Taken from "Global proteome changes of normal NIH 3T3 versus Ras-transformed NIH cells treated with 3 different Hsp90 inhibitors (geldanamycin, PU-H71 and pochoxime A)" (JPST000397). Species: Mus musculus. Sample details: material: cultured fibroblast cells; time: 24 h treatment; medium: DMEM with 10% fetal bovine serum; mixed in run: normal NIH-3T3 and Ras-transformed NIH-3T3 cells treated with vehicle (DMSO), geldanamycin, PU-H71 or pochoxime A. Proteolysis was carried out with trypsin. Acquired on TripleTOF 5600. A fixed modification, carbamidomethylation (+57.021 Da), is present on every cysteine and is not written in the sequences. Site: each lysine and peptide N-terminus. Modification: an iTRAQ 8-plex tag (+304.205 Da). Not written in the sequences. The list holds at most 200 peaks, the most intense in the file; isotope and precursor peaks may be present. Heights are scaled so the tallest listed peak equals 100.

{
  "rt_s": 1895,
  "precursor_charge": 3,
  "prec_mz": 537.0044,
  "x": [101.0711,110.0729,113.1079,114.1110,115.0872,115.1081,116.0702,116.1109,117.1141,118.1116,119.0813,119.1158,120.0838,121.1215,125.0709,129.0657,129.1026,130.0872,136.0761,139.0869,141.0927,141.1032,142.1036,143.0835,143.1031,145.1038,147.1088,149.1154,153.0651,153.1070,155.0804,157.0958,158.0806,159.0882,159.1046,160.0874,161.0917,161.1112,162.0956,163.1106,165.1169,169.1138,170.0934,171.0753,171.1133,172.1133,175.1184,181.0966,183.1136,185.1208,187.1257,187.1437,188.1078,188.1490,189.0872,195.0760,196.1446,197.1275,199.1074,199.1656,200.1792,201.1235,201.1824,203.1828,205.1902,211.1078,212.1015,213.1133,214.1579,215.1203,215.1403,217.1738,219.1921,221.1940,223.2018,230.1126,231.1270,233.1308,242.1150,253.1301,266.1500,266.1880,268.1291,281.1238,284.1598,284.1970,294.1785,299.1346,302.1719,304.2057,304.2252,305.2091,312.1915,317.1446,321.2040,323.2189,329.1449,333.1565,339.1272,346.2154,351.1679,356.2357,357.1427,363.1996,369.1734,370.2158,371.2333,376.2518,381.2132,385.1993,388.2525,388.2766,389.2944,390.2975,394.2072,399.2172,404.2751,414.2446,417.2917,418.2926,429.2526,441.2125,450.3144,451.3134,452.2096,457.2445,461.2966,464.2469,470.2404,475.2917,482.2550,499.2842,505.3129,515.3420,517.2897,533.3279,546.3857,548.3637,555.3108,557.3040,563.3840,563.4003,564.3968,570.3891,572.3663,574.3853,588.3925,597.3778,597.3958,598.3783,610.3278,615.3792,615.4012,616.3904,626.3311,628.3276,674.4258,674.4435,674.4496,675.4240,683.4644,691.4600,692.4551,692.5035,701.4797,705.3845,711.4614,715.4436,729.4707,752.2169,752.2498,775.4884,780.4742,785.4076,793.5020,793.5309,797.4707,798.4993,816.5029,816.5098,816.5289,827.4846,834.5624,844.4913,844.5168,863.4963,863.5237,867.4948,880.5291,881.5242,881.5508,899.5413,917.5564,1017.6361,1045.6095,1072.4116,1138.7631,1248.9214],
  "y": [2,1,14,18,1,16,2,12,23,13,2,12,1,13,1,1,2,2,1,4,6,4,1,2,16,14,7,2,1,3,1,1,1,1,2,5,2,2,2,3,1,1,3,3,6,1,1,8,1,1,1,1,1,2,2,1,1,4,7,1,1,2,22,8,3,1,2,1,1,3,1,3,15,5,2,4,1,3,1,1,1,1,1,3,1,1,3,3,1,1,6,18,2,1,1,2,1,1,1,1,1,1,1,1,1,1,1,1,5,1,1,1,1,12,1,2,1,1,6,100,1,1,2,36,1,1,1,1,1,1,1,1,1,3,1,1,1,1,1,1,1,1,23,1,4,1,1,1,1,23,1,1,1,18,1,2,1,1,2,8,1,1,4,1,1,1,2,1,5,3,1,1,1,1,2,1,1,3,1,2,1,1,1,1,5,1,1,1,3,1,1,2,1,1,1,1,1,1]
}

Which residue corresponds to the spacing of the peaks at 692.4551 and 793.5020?
The peaks are 101.0469 apart, matching threonine (T) with residue mass 101.0477.

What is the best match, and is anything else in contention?
IPTISTQLK (99%)

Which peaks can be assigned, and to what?
Q immonium 101.0711
reporter ion 113.1079
reporter ion 114.1110
reporter ion 115.1081
reporter ion 116.1109
reporter ion 117.1141
reporter ion 118.1116
reporter ion 119.1158
reporter ion 121.1215
PT-H2O internal 181.0966
PT internal 199.1074
IS internal 201.1235
TQ-H2O internal 212.1015
TQ internal 230.1126
STQ-H2O internal 299.1346
whole tag 305.2091
STQ internal 317.1446
y4-H2O^2 388.2525
a1 390.2975
PTIS internal 399.2172
b1 418.2926
y1 451.3134
b2 515.3420
y2-H2O 546.3857
y2 564.3968
a3 588.3925
b3-H2O 598.3783
b3 616.3904
PTISTQ internal 628.3276
y3-H2O 674.4435
y3-NH3 675.4240
y3 692.4551
a4 701.4797
b4-H2O 711.4614
b4 729.4707
y4-H2O 775.4884
y4 793.5020
b5-H2O 798.4993
b5 816.5098
y5-NH3 863.4963
y5 880.5291
b6-H2O 899.5413
b6 917.5564
b7 1045.6095

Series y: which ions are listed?
y1, y2, y3, y4 and y5.

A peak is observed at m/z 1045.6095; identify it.
The signal at m/z 1045.6095 is annotated b7: the first 7 residues (IPTISTQ), charge 1+.

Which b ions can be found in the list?
b1, b2, b3, b4, b5, b6 and b7.